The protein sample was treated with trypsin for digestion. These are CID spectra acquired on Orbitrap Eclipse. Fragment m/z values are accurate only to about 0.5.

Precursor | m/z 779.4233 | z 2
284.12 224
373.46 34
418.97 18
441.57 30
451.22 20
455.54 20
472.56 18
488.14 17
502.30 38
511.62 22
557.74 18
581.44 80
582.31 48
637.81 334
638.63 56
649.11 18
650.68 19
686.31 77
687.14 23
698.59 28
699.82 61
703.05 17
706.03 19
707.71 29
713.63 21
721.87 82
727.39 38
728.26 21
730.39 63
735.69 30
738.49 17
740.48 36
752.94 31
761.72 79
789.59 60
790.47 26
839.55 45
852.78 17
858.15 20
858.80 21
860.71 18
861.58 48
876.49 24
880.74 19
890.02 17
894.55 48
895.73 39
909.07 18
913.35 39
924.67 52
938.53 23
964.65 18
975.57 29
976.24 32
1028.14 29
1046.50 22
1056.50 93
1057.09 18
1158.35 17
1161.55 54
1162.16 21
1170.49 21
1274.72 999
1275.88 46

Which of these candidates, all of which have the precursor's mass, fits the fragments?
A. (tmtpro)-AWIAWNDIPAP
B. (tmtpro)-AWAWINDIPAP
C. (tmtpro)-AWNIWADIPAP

C: (tmtpro)-AWNIWADIPAP. Matches among the b and y ions: 4 for A, 4 for B and 6 for C.

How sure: confident, 99%
Identified fragments: {"b8": 1274.72, "y3": 284.12, "b4": 789.59, "b7": 1161.55, "b8 M+1": 1275.88, "b5": 975.57, "b4 M+1": 790.47, "b6": 1046.50}